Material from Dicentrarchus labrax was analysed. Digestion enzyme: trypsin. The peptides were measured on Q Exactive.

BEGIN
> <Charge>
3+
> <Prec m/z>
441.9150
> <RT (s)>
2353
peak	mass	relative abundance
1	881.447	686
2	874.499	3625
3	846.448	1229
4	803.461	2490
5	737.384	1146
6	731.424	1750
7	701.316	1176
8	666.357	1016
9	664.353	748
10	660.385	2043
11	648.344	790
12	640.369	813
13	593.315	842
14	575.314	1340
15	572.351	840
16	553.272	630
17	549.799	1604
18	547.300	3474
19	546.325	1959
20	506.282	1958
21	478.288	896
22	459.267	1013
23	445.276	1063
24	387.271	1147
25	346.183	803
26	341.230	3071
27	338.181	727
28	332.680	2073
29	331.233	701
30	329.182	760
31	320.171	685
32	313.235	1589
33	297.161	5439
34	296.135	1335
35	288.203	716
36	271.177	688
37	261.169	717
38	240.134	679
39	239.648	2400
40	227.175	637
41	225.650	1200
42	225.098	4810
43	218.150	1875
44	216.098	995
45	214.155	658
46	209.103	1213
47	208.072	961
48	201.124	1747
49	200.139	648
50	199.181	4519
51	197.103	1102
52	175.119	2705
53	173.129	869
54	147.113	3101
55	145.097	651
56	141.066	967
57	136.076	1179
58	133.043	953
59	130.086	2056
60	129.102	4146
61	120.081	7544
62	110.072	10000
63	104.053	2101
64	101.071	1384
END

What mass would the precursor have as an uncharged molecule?
1322.723 Da [(m/z − 1.00728) × 3].

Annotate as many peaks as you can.
110.072,imm(H)
297.161,b5(2+)
547.300,y4
341.230,b3
175.119,y1
239.648,b4(2+)
332.680,b6(2+)
660.385,y5
731.424,y6
313.235,a3
575.314,b10(2+)
846.448,y7
387.271,y3
133.043,imm(C(cam))
478.288,b4
593.315,b5
664.353,b6
288.203,y2
271.177,y2-NH3

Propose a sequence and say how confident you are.
RALHDALC(cam)VIR
Certainty: 99%